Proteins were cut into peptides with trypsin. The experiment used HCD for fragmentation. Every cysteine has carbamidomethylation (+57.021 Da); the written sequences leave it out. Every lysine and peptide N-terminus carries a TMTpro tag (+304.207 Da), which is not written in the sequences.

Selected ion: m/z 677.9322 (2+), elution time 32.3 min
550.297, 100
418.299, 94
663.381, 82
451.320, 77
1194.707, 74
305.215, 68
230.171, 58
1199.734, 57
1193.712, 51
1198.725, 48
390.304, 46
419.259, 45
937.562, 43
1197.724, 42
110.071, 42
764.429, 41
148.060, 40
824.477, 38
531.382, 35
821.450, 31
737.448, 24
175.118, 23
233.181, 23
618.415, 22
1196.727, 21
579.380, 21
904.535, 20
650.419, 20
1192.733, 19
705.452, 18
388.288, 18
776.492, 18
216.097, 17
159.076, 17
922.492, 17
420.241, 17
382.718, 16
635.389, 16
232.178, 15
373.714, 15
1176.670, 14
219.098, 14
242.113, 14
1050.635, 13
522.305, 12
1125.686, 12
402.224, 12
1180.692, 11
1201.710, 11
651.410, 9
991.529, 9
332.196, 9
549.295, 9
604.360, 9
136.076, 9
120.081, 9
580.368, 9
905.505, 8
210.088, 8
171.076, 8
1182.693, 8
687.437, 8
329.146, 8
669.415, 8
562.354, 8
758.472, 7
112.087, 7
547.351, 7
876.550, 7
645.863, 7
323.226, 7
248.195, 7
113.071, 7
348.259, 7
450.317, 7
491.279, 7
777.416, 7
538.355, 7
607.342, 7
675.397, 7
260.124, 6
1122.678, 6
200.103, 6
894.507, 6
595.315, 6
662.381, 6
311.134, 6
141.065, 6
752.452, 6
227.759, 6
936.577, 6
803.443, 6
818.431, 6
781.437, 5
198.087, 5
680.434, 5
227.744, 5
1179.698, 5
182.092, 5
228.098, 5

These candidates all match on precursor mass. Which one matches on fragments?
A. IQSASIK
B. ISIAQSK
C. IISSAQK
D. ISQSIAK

Candidate C: IISSAQK. Matched fragment ions of the b and y series: 4 for A, 7 for B, 12 for C and 4 for D.

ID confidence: secure, 99%
Fragment assignments: b1 418.299; y1 451.320; tag ion 305.215; a1 390.304; y6 937.562; y5 824.477; b2 531.382; y4 737.448; b3 618.415; y2 579.380; b6 904.535; y3 650.419; b4 705.452; b5 776.492; b4-H2O 687.437; precursor-NH3²⁺ 669.415; y2-NH3 562.354; b5-H2O 758.472; a6 876.550